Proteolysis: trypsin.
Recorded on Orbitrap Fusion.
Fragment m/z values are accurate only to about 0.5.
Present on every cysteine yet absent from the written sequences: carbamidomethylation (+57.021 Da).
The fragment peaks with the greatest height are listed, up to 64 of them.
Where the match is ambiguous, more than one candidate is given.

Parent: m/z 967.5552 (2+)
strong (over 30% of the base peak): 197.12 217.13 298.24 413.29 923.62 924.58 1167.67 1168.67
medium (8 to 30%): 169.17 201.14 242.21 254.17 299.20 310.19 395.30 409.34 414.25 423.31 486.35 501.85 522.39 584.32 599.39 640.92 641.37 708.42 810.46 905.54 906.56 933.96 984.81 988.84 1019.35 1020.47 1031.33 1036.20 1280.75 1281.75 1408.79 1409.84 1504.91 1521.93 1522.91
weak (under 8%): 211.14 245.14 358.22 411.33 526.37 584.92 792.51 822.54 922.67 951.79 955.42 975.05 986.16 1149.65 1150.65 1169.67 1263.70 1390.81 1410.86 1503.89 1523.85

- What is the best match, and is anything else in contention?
  LPLVVGEGGTPFIQIPVTP (very high, 99%)

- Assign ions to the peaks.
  {"b2": 211.14, "y2": 217.13, "y3-H2O": 298.24, "a4 or y4-H2O": 395.30, "y4": 413.29, "y4 M+1": 414.25, "b4": 423.31, "b5": 522.39, "y5": 526.37, "b7": 708.42, "b9": 822.54, "b10-H2O": 905.54, "b10-H2O M+1": 906.56, "b10": 923.62, "b10 M+1": 924.58, "b11": 1020.47, "b12-H2O": 1149.65, "b12": 1167.67, "b12 M+1": 1168.67, "b13-NH3": 1263.70, "b13": 1280.75, "b13 M+1": 1281.75, "b14-H2O": 1390.81, "b14": 1408.79, "b14 M+1": 1409.84, "b15-H2O": 1503.89, "b15-NH3": 1504.91, "b15": 1521.93}

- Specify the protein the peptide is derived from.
  Band 7 protein (Nmar_0825, A9A5L0), residues 269 to 287.

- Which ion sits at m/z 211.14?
  The signal at m/z 211.14 corresponds to b2, namely the first 2 residues (LP), charge 1+.

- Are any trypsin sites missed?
  Missed sites: 0.